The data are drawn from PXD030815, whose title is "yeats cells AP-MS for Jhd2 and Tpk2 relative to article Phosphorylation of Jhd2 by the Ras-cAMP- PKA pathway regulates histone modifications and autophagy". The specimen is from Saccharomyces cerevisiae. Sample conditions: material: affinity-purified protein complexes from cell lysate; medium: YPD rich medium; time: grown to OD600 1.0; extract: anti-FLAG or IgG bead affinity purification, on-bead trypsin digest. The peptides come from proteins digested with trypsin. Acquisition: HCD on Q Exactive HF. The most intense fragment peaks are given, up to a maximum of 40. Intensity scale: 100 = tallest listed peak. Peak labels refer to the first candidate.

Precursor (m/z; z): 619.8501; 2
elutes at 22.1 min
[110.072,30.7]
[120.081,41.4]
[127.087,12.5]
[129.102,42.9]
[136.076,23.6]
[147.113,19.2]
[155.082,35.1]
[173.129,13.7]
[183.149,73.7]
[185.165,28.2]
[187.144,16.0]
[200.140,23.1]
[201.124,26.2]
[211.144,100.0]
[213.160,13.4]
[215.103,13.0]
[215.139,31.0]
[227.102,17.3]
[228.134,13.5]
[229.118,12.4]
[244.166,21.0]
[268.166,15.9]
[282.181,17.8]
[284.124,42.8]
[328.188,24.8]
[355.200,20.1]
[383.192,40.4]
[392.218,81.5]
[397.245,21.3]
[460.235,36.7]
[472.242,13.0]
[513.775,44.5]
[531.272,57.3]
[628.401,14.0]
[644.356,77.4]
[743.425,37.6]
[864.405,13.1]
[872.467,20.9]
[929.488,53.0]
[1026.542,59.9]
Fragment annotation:
mz,ion
460.235,y(4)
531.272,y(5)
644.356,y(6)
743.425,y(7)
872.467,y(8)
929.488,y(9)
1026.542,y(10)
513.775,y(10)++
213.160,b(2)
185.165,a(2)
282.181,IAP internal
284.124,PGE internal
383.192,VPGE internal
ID: IVPGEVIAPGMR [99%]
Molecular formula: C55H95N15O15S | Calculated mass: 1237.6853 Da | Bonds covered: 7 of 11 | Protein's organism: Saccharomyces cerevisiae | Peptide ends: one end was not made by the enzyme